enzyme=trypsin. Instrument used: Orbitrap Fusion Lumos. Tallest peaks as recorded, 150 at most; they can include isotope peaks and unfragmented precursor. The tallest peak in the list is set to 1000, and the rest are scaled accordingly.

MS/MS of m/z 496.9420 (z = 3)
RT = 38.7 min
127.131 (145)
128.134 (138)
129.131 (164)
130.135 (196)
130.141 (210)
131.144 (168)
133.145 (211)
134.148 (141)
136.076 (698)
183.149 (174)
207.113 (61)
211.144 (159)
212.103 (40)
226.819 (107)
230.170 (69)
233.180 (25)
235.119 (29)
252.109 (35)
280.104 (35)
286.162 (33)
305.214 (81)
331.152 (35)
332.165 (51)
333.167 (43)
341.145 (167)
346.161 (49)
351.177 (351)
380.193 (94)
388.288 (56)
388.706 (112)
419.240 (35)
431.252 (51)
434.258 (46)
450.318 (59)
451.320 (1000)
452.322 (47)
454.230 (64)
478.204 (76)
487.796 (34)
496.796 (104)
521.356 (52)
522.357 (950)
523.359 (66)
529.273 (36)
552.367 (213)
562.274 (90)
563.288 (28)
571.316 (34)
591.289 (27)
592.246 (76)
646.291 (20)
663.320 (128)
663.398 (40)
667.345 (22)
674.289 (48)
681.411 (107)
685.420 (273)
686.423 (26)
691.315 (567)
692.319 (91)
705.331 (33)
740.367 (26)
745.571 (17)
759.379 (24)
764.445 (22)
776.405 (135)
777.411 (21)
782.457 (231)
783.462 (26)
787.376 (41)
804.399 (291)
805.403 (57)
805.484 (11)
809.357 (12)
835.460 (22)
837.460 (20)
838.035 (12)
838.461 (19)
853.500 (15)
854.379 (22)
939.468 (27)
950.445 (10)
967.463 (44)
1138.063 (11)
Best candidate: VNHPNELYAK(tmtpro), near certain, 99%
Formula: C61[13C]7H106N16[15N]2O19
Explained intensity: 73%
Cleavages seen: 6 of 9
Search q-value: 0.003
Neutral mass: 1487.804 Da
Residues whose order the peaks leave open: V1-H3, P4-N5
Fragment assignments:
* 127.131 = reporter
* 128.134 = reporter
* 129.131 = reporter
* 130.135 = reporter
* 130.141 = reporter
* 131.144 = reporter
* 133.145 = reporter
* 134.148 = reporter
* 136.076 = Y immonium
* 212.103 = internal PN
* 235.119 = internal HP
* 252.109 = internal NH
* 305.214 = tag ion
* 341.145 = internal PNE
* 346.161 = b6++
* 351.177 = b3+
* 451.320 = y1+
* 452.322 = y1+ M+1
* 454.230 = internal PNEL
* 478.204 = internal HPNE
* 522.357 = y2+
* 523.359 = y2+ M+1
* 562.274 = b5+
* 663.320 = a6+
* 674.289 = b6-NH3+
* 685.420 = y3+
* 686.423 = y3+ M+1
* 691.315 = b6+
* 692.319 = b6+ M+1
* 776.405 = a7+
* 777.411 = a7+ M+1
* 787.376 = b7-NH3+
* 804.399 = b7+
* 805.403 = b7+ M+1
* 939.468 = a8+
* 950.445 = b8-NH3+
* 967.463 = b8+